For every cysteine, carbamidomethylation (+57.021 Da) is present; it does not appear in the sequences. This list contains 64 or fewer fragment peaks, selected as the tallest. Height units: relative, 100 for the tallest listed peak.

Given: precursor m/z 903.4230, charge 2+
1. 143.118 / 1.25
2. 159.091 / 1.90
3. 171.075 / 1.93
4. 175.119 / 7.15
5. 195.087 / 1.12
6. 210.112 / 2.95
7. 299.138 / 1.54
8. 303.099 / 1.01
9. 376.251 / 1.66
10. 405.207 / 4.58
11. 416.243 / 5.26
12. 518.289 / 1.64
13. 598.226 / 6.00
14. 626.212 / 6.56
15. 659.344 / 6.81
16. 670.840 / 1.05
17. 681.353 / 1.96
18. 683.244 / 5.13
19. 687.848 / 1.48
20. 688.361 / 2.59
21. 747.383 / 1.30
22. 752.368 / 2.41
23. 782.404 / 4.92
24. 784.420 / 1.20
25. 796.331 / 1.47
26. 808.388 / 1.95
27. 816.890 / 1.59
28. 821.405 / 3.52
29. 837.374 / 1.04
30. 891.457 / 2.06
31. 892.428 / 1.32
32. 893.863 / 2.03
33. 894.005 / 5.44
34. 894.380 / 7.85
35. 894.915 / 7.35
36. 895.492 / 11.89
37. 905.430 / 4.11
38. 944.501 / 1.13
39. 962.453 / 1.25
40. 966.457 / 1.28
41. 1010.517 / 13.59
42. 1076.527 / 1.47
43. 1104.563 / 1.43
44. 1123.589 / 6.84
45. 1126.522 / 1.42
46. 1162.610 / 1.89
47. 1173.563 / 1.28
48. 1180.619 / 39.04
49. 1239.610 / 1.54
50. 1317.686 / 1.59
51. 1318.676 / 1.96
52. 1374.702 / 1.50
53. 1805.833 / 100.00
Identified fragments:
175.119: y(1)
405.207: y(3)
518.289: y(4)
681.353: y(5)
782.404: y(6)
895.492: y(7)
1010.517: y(8)
1123.589: y(9)
1180.619: y(10)
1317.686: y(11)
659.344: y(11)(2+)
1374.702: y(12)
687.848: y(12)(2+)
752.368: y(13)(2+)
816.890: y(14)(2+)
303.099: b(2)
626.212: b(5)
683.244: b(6)
796.331: b(7)
1162.610: y(10)-18
808.388: y(14)-17(2+)
598.226: a(5)
894.915: precursor-17(2+)
1805.833: precursor
195.087: int GH
Leading candidate: [Acetyl]-MEEGHGLDLTYITER
Assignment confidence: 99%
Formula: C77H120N20O28S | Intensity explained: 79% | Source protein: Tensin-3 (TNS3, Q68CZ2) | Taxon: Homo sapiens | Observed mass: 1804.831 Da

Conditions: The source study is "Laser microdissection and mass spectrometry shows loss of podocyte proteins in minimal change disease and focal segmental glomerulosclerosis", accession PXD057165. Organism: Homo sapiens. Recorded for this sample: material: kidney glomeruli (laser-microdissected, FFPE biopsy); clinical group: membranous nephropathy. The proteins had been digested by trypsin. Instrument | Q Exactive.